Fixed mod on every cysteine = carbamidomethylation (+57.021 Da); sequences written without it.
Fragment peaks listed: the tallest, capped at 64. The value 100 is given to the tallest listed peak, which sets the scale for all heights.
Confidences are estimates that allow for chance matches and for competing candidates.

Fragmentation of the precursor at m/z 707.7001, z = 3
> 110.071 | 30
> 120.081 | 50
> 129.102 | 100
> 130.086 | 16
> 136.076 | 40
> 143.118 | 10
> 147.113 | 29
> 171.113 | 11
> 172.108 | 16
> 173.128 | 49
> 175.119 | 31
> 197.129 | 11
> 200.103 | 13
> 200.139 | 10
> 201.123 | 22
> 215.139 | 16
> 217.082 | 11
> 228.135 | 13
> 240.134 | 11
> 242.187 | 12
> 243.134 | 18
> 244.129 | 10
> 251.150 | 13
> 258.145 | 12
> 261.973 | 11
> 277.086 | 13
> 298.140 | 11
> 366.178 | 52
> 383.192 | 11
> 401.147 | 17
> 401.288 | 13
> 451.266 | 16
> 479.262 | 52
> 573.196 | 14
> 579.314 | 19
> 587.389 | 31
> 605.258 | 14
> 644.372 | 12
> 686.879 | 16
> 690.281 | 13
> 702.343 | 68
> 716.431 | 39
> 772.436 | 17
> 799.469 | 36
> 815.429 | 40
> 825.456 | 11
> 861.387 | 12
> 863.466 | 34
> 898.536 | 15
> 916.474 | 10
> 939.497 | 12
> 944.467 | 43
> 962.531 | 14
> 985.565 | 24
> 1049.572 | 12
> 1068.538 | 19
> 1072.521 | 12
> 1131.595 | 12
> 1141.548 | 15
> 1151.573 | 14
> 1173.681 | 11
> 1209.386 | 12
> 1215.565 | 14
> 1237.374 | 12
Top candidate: SRDLTEIEQSVM[Oxidation]ESVIIR
Certainty: 99%
Runners-up: none
Modified residues: oxidation on M12; Calculated monoisotopic mass: 2120.0783 Da; Mass error: +0.1 ppm; Residues the ladder does not order: S1-R2, D3-E6, S14-V15
Fragment assignments: 175.12 = y1; 401.29 = y3; 587.39 = y5; 702.34 = b6; 716.43 = y6; 799.47 = y7-CH4SO; 815.43 = b7; 863.47 = y7; 898.54 = y8-CH4SO; 916.47 = a8; 939.50 = y16^2; 944.47 = b8; 962.53 = y8; 985.57 = y9-CH4SO; 1049.57 = y9; 1072.52 = b9; 1141.55 = b10-H2O

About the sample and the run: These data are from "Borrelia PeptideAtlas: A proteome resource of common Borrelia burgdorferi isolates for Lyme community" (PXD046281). Species sampled: Borreliella burgdorferi. Experimental condition: run type: fraction series; strain: B31-5A4; extract: total proteome, high pH reversed-phase fractionation; fraction: fraction 3.